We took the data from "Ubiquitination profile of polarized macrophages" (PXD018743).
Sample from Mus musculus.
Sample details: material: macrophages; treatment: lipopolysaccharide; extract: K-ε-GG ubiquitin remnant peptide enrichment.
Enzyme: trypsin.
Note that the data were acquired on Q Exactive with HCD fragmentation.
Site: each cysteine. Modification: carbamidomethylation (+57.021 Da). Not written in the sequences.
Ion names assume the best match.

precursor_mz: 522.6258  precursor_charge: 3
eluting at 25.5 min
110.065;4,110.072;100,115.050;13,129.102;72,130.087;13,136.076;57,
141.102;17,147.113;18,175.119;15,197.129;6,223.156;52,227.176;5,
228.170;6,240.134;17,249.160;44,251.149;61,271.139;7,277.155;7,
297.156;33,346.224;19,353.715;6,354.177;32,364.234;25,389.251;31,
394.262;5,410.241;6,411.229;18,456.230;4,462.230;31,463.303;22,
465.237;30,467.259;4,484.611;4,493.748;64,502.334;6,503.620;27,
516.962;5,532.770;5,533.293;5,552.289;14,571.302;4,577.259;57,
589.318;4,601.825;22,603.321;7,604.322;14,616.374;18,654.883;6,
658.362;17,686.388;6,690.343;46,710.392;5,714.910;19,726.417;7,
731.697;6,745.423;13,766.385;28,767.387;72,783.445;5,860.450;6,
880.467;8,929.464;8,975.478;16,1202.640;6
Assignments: {"110.07": "imm(H)", "129.10": "y1-18", "130.09": "y1-17", "147.11": "y1", "223.16": "a2", "251.15": "b2", "346.22": "b3-18", "353.72": "b6^2", "364.23": "b3", "389.25": "y2", "411.23": "b7^2", "463.30": "b4", "502.33": "y3", "532.77": "b9^2", "552.29": "y8^2", "589.32": "b10^2", "601.83": "y9^2", "616.37": "y4", "658.36": "y10^2", "710.39": "b11^2", "714.91": "y11^2", "745.42": "y5", "860.45": "y6", "975.48": "y7", "1202.64": "y9"}
Likeliest peptide: HLIVKDDENIK[GG]K
Match probability: 99%
Other possibilities: none in contention
Mods: a diglycine remnant of ubiquitin on K11
Chemical formula: C68H116N20O22
Precursor mass error: -1.1 ppm
Bonds covered: 11 of 11
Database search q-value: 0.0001
Source protein: Interferon-induced very large GTPase 1 (Gvin1, Q80SU7)
Neutral mass: 1564.856 Da